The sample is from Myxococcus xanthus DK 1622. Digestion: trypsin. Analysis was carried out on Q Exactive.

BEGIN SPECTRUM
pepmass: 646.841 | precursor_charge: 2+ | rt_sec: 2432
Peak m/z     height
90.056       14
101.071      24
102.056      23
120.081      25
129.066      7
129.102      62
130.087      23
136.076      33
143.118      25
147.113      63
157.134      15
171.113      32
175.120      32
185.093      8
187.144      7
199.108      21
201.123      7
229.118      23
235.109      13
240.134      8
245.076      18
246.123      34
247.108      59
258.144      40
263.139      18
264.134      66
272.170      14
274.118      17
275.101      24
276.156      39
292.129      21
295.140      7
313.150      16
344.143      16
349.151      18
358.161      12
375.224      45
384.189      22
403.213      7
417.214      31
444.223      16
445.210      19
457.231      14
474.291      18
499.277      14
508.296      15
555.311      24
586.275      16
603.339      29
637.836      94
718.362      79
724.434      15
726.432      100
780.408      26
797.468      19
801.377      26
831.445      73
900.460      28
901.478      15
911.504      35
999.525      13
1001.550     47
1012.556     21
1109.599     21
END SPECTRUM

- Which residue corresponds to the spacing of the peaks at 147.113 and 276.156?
  Gap: 129.043 | Match: glutamate (E) | Residue mass: 129.043

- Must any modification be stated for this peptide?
  No, none to report.

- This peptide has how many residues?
  Residues: 11.

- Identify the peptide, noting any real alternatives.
  - QYGLIDEVVEK | 99%

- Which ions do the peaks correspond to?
  101.071 a1 | 102.056 imm. E | 129.102 y1-18 | 130.087 y1-17 | 136.076 imm. Y | 143.118 int. GL-28 | 147.113 y1 | 171.113 int. GL | 201.123 int. ID-28 | 229.118 int. ID | 245.076 int. DE | 258.144 y2-18 | 264.134 a2 | 274.118 b2-18 | 275.101 b2-17 | 276.156 y2 | 292.129 b2 | 344.143 int. DEV | 349.151 b3 | 358.161 int. IDE | 375.224 y3 | 444.223 b4-18 | 445.210 b4-17 | 457.231 int. IDEV | 474.291 y4 | 603.339 y5 | 637.836 precursor-18^2 | 718.362 y6 | 801.377 b7-18 | 831.445 y7 | 1001.550 y9

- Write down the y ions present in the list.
  y1, y2, y3, y4, y5, y6, y7 and y9.

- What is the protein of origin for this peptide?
  ATP-dependent Clp protease proteolytic subunit 2 (clpP2, O30612), residues 181 to 191.

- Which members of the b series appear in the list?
  b2 and b3.